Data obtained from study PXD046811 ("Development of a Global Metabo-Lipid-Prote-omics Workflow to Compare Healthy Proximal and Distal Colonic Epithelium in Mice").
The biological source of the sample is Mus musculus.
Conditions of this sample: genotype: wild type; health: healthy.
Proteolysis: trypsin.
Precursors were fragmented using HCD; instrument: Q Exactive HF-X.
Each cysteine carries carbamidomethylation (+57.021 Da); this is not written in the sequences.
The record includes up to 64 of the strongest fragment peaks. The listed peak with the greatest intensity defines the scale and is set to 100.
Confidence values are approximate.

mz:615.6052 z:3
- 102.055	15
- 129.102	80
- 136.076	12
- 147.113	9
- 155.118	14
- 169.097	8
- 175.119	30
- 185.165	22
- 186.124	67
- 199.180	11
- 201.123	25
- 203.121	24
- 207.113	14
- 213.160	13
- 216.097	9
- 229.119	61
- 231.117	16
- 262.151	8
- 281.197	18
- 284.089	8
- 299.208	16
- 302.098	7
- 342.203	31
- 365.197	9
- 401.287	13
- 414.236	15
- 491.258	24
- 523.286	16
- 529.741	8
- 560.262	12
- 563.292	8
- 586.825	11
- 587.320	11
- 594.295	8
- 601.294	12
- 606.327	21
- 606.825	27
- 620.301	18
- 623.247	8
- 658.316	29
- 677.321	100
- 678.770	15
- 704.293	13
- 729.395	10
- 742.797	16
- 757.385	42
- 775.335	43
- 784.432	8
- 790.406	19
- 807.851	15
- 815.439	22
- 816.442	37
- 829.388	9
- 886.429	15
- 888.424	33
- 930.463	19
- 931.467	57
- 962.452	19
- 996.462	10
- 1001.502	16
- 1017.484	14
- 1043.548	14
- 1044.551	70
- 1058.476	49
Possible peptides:
1) VMLQQGEAMHCPQCR	very likely
Monoisotopic mass: 1843.7950 Da; Bond coverage: 4 of 14; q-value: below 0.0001; Protein match: RanBP-type and C3HC4-type zinc finger-containing protein 1 (Rbck1, Q9WUB0); Residues: 435-449; Measured neutral mass: 1843.794 Da; Residues the ladder does not order: V1-M2, L3-Q5, G6-C11, P12-C14
Marked peaks: 102.055: Imm-E | 175.119: y1 | 203.121: a2 | 231.117: b2 | 560.262: y4 | 623.247: y10++ | 678.770: y11-NH3++ | 742.797: y12-NH3++ | 807.851: y13++
Likely interfering peptide: GKLDGNQDLIR (2+, m/z 614.84): 186.124: b2 | 299.208: b3 | 401.287: y3 | 414.236: b4 | 815.439: y7 | 930.463: y8 | 1043.548: y9